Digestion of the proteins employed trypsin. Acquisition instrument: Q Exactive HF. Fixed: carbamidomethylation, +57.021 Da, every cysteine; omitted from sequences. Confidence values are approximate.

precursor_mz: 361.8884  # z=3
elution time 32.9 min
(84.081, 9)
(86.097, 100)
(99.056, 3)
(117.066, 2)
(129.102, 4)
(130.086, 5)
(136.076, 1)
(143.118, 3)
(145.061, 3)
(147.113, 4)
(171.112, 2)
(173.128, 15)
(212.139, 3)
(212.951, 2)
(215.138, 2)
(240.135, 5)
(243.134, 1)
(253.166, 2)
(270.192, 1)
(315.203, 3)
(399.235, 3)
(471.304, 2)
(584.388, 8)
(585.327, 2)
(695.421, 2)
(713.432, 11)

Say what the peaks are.
86.097: imm(L/I), 713.432: y(6), 84.081: imm(K-NH3), 584.388: y(5), 130.086: y(1)-NH3, 240.135: b(3)-H2O, 129.102: y(1)-H2O, 147.113: y(1), 315.203: y(3), 143.118: a(2), 145.061: int(GS), 399.235: int(ELR), 117.066: int(GS-CO), 695.421: y(6)-H2O, 471.304: y(4), 171.112: b(2), 215.138: int(IE-CO), 243.134: int(IE), 270.192: int(LR)

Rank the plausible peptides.
LGSIELRPAK - 99%

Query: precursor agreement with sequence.
The calculated m/z is 361.8889, so the error is -1.3 ppm.